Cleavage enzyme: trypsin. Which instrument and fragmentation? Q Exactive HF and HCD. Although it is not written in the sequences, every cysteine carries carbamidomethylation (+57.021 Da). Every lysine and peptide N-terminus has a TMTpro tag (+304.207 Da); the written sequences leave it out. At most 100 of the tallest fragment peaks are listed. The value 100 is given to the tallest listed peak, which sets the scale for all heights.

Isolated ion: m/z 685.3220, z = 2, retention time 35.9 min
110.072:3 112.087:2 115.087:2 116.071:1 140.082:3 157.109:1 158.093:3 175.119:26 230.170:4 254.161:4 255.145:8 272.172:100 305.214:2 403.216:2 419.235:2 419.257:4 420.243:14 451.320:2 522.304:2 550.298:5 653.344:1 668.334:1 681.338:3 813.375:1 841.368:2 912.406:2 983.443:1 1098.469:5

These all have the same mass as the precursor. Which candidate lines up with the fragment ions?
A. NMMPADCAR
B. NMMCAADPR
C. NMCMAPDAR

B. Per candidate, the matched b and y ions number 4 for A, 9 for B and 5 for C.

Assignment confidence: almost certain
Fragment ions: 112.087 is immonium R-17 | 157.109 is y1-18 | 158.093 is y1-17 | 175.119 is y1 | 254.161 is y2-18 | 255.145 is y2-17 | 272.172 is y2 | 305.214 is cleaved tag | 419.257 is b1 | 522.304 is a2 | 550.298 is b2 | 653.344 is a3 | 681.338 is b3 | 813.375 is a4 | 841.368 is b4 | 912.406 is b5 | 983.443 is b6 | 1098.469 is b7